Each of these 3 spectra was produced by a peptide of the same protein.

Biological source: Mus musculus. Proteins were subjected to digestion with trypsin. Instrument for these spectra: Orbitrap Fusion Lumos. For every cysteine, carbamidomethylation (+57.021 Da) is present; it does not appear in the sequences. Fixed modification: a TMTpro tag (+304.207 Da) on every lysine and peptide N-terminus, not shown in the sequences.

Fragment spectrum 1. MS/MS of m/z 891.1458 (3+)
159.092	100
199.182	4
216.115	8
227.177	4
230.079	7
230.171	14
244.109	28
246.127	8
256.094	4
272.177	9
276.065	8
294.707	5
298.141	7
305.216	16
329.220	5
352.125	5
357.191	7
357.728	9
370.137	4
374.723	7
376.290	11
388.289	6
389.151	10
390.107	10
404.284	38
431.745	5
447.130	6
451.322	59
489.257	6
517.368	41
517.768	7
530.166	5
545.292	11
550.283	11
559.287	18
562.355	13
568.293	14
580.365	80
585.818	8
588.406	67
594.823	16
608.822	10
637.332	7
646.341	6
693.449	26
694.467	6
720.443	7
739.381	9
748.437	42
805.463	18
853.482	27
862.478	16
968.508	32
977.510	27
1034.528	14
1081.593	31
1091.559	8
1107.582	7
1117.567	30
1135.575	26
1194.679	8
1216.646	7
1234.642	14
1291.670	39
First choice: VLACGGDGTVGWILDCIEK (confidence 99%)
Fragment assignments: 159.092 [W immonium], 199.182 [IL-CO internal], 216.115 [GW-CO internal], 227.177 [IL internal], 230.079 [GGD internal], 244.109 [GW internal], 276.065 [DC internal], 305.216 [cleaved tag], 357.191 [GWI internal], 376.290 [a1], 389.151 [LDC internal], 390.107 [CGGD internal], 404.284 [b1], 451.322 [y1], 517.368 [b2], 562.355 [y2-H2O], 580.365 [y2], 588.406 [b3], 693.449 [y3], 720.443 [a4], 748.437 [b4], 805.463 [b5], 853.482 [y4], 862.478 [b6], 968.508 [y5], 977.510 [b7], 1034.528 [b8], 1081.593 [y6], 1107.582 [a9], 1117.567 [b9-H2O], 1135.575 [b9], 1194.679 [y7], 1216.646 [b10-H2O], 1234.642 [b10], 1291.670 [b11]

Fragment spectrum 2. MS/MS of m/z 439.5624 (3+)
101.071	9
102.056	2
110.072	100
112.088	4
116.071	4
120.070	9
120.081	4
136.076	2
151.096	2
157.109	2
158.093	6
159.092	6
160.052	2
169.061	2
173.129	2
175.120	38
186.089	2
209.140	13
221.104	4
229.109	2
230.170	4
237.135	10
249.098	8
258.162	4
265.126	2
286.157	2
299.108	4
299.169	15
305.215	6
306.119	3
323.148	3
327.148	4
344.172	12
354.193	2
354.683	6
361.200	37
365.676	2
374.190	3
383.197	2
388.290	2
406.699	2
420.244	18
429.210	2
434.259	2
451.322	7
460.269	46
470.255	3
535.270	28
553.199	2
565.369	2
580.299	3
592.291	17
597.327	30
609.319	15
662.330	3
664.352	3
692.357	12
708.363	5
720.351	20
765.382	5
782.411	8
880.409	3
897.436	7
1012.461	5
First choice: DDGQHVWR (confidence 99%)
Fragment assignments: 101.071 [Q immonium], 110.072 [H immonium], 112.088 [R-NH3 immonium], 157.109 [y1-H2O], 158.093 [y1-NH3], 159.092 [W immonium], 175.120 [y1], 186.089 [GQ internal], 209.140 [HV-CO internal], 237.135 [HV internal], 258.162 [VW-CO internal], 286.157 [VW internal], 299.169 [y4^2], 305.215 [cleaved tag], 323.148 [GQH internal], 344.172 [y2-NH3], 354.683 [y5-NH3^2], 361.200 [y2], 383.197 [y6-NH3^2], 420.244 [b1], 429.210 [b5^2], 460.269 [y3], 535.270 [b2], 580.299 [y4-NH3], 592.291 [b3], 597.327 [y4], 692.357 [a4], 708.363 [y5-NH3], 720.351 [b4], 765.382 [y6-NH3], 782.411 [y6], 880.409 [y7-NH3], 897.436 [y7]

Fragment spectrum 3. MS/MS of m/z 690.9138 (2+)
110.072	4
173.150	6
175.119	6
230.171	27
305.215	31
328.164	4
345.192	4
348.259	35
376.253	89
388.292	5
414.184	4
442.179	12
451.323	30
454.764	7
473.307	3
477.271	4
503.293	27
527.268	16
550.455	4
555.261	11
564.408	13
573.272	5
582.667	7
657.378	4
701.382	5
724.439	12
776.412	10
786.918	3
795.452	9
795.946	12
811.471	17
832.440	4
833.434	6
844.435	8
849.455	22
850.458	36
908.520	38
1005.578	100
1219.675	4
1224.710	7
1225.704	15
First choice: APPSCIK (confidence 99%)
Fragment assignments: 305.215 [cleaved tag], 348.259 [a1], 376.253 [b1], 442.179 [PPSC internal], 451.323 [y1], 454.764 [y5^2], 473.307 [b2], 503.293 [y6^2], 555.261 [PPSCI internal], 564.408 [y2], 724.439 [y3], 811.471 [y4], 908.520 [y5], 1005.578 [y6]

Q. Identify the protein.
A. Diacylglycerol kinase beta (Dgkb, Q6NS52).

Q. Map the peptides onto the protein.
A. DDGQHVWR (240-247), APPSCIK (289-295), VLACGGDGTVGWILDCIEK (489-507).

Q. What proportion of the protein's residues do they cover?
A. The peptides include 34 of the 802 residues of the protein (4%).